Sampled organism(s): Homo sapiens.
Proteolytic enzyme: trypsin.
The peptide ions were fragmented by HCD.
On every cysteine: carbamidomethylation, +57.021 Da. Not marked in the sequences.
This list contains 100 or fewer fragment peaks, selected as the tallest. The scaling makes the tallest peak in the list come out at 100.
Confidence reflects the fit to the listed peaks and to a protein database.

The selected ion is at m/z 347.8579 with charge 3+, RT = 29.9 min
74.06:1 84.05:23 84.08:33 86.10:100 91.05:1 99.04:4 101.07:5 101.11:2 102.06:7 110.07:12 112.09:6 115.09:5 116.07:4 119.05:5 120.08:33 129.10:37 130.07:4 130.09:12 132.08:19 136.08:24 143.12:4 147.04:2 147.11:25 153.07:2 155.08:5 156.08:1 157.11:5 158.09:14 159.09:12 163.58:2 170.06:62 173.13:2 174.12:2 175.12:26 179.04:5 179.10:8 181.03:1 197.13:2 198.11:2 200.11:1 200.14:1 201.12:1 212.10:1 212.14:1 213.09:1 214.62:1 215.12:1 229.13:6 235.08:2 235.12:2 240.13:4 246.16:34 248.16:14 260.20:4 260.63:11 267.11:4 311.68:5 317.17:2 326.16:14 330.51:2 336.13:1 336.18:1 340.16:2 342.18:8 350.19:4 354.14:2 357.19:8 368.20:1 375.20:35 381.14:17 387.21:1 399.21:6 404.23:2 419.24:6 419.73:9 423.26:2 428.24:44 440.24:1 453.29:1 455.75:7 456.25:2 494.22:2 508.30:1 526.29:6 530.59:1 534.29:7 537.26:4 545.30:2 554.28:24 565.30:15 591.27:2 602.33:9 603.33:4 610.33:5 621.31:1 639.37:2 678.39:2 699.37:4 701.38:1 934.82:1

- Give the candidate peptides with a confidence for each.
  WRPGGIEAR
ID confidence: 0.99

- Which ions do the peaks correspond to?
  E-18 immonium = 84.05, L/I immonium = 86.10, E immonium = 102.06, R-17 immonium = 112.09, PG internal = 155.08, y1-18 = 157.11, y1-17 = 158.09, W immonium = 159.09, b2-17^2 = 163.58, y1 = 175.12, y3-18^2 = 179.10, PGG internal = 212.10, y2-17 = 229.13, b4-18^2 = 240.13, y2 = 246.16, b2-17 = 326.16, prec-17^3 = 342.18, y7^2 = 350.19, y3-18 = 357.19, RPGG internal = 368.20, y3 = 375.20, y8-18^2 = 419.24, y8-17^2 = 419.73, y8^2 = 428.24, b3 = 440.24, a5 = 526.29, b5-17 = 537.26, y5 = 545.30, b5 = 554.28, y6 = 602.33, y7 = 699.37

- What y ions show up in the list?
  y1, y2, y3, y5, y6, y7 and y8.

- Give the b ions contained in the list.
  b3 and b5.

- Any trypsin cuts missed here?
  Zero.